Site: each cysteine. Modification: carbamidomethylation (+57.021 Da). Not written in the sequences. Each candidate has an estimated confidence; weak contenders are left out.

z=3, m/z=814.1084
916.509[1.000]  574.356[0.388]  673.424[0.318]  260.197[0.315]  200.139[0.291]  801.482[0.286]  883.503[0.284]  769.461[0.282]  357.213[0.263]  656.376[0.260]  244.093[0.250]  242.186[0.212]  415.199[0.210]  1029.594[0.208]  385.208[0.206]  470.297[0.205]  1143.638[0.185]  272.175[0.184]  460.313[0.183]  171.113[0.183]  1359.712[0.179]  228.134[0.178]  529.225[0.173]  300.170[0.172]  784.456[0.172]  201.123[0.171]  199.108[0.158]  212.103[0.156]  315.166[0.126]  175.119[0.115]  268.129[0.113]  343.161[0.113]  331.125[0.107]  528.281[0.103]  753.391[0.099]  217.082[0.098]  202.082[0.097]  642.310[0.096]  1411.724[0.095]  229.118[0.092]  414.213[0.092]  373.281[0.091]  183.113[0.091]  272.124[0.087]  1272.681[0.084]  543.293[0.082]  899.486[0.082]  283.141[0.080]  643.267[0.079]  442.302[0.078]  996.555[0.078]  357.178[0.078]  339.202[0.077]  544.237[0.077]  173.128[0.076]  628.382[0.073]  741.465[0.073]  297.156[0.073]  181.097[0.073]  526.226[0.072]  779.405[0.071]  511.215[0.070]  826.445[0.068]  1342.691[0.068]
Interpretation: LKDIWINPTSENIDQVNSILK, probability 99%
Molecular formula: C109H178N28O35 | Matched intensity: 89% | Cleavages seen: 17 of 20 | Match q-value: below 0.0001 | Protein match: tRNA uridine 5-carboxymethylaminomethyl modification enzyme MnmG (mnmG, B6EHU8) | Protein's organism: Aliivibrio salmonicida | Neutral mass: 2439.303 Da | Order not shown by the fragments: L1-K2, P8-T9, L20-K21
Peaks accounted for: 171.113 internal PT-CO; 173.128 internal SI-CO; 181.097 internal PT-H2O; 183.113 internal SI-H2O; 199.108 internal PT; 200.139 internal IN-CO; 201.123 internal SI; 202.082 internal NS; 212.103 internal NP; 217.082 internal SE; 228.134 internal IN; 229.118 internal DI; 242.186 b2; 244.093 internal EN; 260.197 y2; 272.175 internal IW-CO; 297.156 internal NSI-H2O; 300.170 internal IW; 315.166 internal NSI; 331.125 internal SEN; 339.202 b3-H2O; 343.161 internal NID; 357.178 internal ENI; 357.213 b3; 373.281 y3; 414.213 internal WIN; 415.199 internal DIW; 442.302 y4-H2O; 460.313 y4; 470.297 b4; 528.281 internal DIWI; 529.225 internal PTSEN; 543.293 internal KDIW; 574.356 y5; 628.382 a5; 642.310 internal PTSENI; 656.376 b5; 673.424 y6; 741.465 a6; 769.461 b6; 779.405 y14++; 784.456 y7-NH3; 801.482 y7; 883.503 b7; 899.486 y8-NH3; 916.509 y8; 1029.594 y9; 1143.638 y10; 1272.681 y11; 1342.691 y12-NH3; 1359.712 y12; 1411.724 b12

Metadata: The sample analysed here came from Aliivibrio salmonicida LFI1238. The proteins had been digested by trypsin. Instrument used: Q Exactive. Fragmentation used: HCD.